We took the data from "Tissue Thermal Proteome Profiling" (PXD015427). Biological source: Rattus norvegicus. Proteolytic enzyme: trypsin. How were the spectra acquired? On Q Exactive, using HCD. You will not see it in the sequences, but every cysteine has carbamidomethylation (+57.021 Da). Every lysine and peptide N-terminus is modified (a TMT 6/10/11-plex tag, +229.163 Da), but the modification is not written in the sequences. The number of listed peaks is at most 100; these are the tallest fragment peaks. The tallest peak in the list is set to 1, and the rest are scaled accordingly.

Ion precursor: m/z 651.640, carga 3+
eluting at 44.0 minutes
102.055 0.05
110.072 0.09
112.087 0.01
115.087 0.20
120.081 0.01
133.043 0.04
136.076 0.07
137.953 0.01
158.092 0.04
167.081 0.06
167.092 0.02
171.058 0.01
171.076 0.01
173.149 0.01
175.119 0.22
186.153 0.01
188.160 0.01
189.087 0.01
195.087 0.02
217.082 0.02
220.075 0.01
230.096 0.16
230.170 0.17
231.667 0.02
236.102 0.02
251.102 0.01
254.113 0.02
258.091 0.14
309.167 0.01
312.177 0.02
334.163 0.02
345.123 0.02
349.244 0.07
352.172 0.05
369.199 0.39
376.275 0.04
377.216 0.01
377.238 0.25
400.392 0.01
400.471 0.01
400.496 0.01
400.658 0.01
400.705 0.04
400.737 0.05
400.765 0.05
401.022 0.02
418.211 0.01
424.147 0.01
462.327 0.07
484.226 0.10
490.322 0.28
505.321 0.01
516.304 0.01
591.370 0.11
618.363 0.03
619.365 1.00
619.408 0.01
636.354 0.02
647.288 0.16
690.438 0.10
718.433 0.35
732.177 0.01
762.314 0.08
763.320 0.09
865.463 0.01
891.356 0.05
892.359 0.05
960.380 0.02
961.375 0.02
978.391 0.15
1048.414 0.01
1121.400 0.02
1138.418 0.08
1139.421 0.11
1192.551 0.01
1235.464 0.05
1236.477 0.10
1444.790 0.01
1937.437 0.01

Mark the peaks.
175.12: y1
312.18: y2
369.20: y3
484.23: y4
647.29: y5
762.31: y6
891.36: y7
978.39: y8
1138.42: y9
1235.46: y10
377.24: b1
490.32: b2
619.37: b3
718.43: b4
158.09: y1-NH3
352.17: y3-NH3
960.38: y8-H2O
1121.40: y9-NH3
349.24: a1
462.33: a2
591.37: a3
690.44: a4
167.09: int. GH-CO
189.09: int. SE-CO
195.09: int. GH
217.08: int. SE
230.10: int. PC-CO
258.09: int. PC
345.12: int. PCS
102.06: imm E
110.07: imm H
112.09: imm R-NH3
120.08: imm F
133.04: imm C(cam)
136.08: imm Y
230.17: whole tag
892.36: y7 M+1
961.38: y8-H2O M+1
1139.42: y9 M+1

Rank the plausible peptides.
* FIEVPCSEDYDGHR - 99%

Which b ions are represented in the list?
b1, b2, b3 and b4.